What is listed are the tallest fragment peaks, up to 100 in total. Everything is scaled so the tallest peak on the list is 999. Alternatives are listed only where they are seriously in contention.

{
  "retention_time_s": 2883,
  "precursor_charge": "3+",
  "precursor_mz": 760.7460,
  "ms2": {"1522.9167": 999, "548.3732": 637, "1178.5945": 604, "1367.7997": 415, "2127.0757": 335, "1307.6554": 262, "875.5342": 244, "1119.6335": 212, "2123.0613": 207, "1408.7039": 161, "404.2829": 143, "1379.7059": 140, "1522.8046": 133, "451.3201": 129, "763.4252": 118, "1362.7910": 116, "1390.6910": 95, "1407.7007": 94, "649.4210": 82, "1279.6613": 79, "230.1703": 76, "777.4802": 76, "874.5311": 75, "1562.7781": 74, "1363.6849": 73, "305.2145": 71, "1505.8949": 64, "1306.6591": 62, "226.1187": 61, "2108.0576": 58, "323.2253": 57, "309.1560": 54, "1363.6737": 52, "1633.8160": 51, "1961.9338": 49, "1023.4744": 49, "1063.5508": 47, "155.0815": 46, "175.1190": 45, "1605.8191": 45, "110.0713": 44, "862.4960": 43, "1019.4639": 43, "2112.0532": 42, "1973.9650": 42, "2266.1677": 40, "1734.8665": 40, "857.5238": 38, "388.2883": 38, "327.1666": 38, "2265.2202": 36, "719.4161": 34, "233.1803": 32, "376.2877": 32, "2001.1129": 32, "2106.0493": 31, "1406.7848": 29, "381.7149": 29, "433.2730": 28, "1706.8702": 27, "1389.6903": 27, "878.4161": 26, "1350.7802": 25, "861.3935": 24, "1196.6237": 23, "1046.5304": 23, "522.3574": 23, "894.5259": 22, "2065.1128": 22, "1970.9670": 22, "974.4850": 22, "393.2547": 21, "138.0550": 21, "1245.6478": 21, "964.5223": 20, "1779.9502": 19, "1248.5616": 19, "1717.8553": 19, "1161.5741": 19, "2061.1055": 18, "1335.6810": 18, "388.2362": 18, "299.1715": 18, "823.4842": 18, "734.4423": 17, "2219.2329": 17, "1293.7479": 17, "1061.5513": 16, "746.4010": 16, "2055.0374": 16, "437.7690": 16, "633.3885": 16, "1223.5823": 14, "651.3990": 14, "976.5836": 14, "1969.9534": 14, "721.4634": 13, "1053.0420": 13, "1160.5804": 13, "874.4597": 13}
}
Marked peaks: 305.2145 -> intact tag | 381.7149 -> b3^2 | 437.7690 -> y6^2 | 451.3201 -> y1 | 548.3732 -> y2 | 649.4210 -> y3 | 777.4802 -> y5 | 874.5311 -> y6
Putative IDs:
1. (tmtpro)-RWDQTADQTPGATPK(tmtpro)	90%
Calculated monoisotopic mass: 2279.2155 Da
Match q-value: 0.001
Measured neutral mass: 2279.216 Da

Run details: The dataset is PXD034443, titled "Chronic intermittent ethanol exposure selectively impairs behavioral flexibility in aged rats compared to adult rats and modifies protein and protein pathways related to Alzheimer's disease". In terms of species, the sample is from Rattus norvegicus. Sample details: material: hippocampus; time: young adult (8 weeks old at start); tmt mix: ethanol gavage and water gavage rats; fraction: 2. Peptides were produced with trypsin as the protease. Instrument used: Q Exactive HF.